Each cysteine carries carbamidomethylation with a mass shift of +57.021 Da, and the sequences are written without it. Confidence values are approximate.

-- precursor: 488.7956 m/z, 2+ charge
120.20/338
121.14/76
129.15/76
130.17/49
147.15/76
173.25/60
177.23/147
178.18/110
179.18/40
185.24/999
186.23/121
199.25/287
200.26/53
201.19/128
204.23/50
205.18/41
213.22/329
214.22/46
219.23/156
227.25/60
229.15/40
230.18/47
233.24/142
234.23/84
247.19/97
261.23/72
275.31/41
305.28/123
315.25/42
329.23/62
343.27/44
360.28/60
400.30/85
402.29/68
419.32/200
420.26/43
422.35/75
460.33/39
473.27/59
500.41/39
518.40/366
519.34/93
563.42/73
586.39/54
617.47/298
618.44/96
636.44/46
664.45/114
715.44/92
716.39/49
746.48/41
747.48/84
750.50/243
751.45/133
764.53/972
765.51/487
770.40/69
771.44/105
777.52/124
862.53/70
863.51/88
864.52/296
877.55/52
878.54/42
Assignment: VIFVVNTGK
Probability: 99%
PTMs: none
Chemical formula: C46H77N11O12
Precursor error: +1.4 ppm
Bonds covered: 8 of 8
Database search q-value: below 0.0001
Protein match: Probable transcription termination protein NusA (nusA, A9A465)
Protein positions: 38-46
Measured neutral mass: 975.577 Da
Residues the ladder does not order: none
Ion assignments:
  120.20 immonium F
  129.15 y1-H2O
  147.15 y1
  185.24 a2
  201.19 y4-H2O++
  204.23 y2
  213.22 b2
  305.28 y3
  360.28 b3
  402.29 y4-NH3
  419.32 y4
  420.26 y4 isotope
  500.41 y5-H2O
  518.40 y5
  519.34 y5 isotope
  617.47 y6
  618.44 y6 isotope
  746.48 y7-H2O
  747.48 y7-NH3
  764.53 y7
  765.51 y7 isotope
  877.55 y8

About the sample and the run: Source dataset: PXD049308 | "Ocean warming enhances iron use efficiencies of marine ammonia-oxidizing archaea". Origin (species): Nitrosopumilus maritimus SCM1. Sample conditions: strain: SCM1; material: whole cells; medium: trace metal clean medium with 1 mM ammonia. The digest was prepared with trypsin. The data come from Orbitrap Fusion. Fragment masses are of low resolution, good to about 0.5 m/z.